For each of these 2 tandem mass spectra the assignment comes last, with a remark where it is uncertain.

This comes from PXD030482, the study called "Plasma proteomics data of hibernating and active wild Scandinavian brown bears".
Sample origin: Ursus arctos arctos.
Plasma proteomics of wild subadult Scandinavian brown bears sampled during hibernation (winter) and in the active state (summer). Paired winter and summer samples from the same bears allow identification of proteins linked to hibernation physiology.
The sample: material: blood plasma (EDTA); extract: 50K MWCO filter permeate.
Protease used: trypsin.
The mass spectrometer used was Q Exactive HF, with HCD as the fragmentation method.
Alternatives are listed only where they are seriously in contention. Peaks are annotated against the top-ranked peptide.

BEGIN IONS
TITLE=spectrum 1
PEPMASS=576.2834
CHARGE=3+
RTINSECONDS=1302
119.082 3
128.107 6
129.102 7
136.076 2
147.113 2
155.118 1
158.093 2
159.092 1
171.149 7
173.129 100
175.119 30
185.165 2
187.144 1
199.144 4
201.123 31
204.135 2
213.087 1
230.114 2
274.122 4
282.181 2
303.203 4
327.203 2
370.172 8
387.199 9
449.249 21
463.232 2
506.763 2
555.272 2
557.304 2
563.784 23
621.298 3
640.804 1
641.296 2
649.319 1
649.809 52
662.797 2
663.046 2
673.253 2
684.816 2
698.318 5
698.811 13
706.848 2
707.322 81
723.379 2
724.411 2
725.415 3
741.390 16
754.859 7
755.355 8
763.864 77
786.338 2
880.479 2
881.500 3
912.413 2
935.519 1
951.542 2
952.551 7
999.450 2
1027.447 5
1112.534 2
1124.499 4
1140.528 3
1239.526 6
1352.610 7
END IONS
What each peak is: 175.119 y1 +R | 387.199 y3 +PD | 557.304 y5 +GI | 741.390 y7 +PS | 449.249 y8^2 +R | 506.763 y9^2 +D | 563.784 y10^2 +N | 621.298 y11^2 +D | 649.809 y12^2 +G | 707.322 y13^2 +D | 763.864 y14^2 +I | 201.123 b2 +TV | 158.093 y1-NH3 | 370.172 y3-NH3 | 723.379 y7-H2O | 555.272 y10-NH3^2 | 640.804 y12-H2O^2 | 641.296 y12-NH3^2 | 698.318 y13-H2O^2 | 698.811 y13-NH3^2 | 754.859 y14-H2O^2 | 755.355 y14-NH3^2 | 173.129 a2 | 213.087 PD internal
Ranked matches:
1. TVIDGDNDRPSGIPDR 75%

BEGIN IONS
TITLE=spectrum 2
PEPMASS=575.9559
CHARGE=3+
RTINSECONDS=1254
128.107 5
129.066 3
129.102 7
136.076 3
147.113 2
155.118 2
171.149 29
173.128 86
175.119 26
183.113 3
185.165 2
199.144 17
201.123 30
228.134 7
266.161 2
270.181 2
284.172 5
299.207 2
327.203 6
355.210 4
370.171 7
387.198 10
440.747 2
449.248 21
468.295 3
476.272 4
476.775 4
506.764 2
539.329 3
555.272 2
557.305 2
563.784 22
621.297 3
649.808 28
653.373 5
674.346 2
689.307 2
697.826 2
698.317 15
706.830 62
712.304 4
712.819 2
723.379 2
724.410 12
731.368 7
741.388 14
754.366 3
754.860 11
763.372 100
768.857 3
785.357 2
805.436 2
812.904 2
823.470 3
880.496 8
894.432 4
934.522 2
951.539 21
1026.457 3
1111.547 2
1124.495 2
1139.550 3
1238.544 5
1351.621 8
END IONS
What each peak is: 175.119 y1 +R | 387.198 y3 +PD | 557.305 y5 +GI | 741.388 y7 +PS | 449.248 y8^2 +R | 506.764 y9^2 +D | 563.784 y10^2 +N | 621.297 y11^2 +D | 649.808 y12^2 +G | 706.830 y13^2 +N | 763.372 y14^2 +I | 812.904 y15^2 +V | 201.123 b2 +TV | 370.171 y3-NH3 | 723.379 y7-H2O | 555.272 y10-NH3^2 | 697.826 y13-H2O^2 | 698.317 y13-NH3^2 | 754.366 y14-H2O^2 | 754.860 y14-NH3^2 | 183.113 b2-H2O | 173.128 a2 | 228.134 IN internal | 327.203 VIN internal
Ranked matches:
1. TVINGDNDRPSGIPDR 75%